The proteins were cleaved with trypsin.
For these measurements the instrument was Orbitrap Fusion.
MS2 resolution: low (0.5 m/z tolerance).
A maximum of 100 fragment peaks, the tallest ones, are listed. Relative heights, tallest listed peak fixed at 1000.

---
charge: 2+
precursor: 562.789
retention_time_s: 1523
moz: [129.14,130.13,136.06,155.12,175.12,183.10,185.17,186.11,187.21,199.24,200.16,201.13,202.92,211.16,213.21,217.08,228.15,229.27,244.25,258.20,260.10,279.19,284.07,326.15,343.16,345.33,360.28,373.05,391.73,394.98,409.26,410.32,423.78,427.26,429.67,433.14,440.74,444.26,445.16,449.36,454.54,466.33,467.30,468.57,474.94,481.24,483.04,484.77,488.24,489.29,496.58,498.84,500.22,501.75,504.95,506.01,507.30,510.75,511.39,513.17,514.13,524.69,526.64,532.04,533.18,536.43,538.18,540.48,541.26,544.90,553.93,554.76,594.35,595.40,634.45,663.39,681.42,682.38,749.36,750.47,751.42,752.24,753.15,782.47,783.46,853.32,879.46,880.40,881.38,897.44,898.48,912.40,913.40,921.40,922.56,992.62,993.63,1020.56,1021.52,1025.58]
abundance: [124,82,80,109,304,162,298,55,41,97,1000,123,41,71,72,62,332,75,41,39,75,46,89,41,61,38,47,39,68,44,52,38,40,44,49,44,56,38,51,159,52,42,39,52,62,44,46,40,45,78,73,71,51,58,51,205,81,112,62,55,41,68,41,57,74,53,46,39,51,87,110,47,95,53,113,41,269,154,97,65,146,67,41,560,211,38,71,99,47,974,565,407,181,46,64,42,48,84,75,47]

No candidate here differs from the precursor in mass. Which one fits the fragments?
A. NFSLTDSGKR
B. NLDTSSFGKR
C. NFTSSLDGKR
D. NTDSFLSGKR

Option B. b and y ions matched: 4 for A, 13 for B, 4 for C and 3 for D.

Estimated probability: 0.99
Identified fragments: 175.12: y1+; 200.16: a2+; 211.16: b2-NH3+; 228.15: b2+; 326.15: b3-NH3+; 343.16: b3+; 360.28: y3+; 427.26: b4-NH3+; 444.26: b4+; 449.36: y8++; 489.29: y4-H2O+; 506.01: y9++; 507.30: y4+; 513.17: b5-H2O+; 553.93: p-H2O++; 594.35: y5+; 663.39: y6-H2O+; 681.42: y6+; 682.38: y6+ M+1; 782.47: y7+; 783.46: y7+ M+1; 879.46: y8-H2O+; 880.40: y8-NH3+; 881.38: y8-NH3+ M+1; 897.44: y8+; 898.48: y8+ M+1; 992.62: y9-H2O+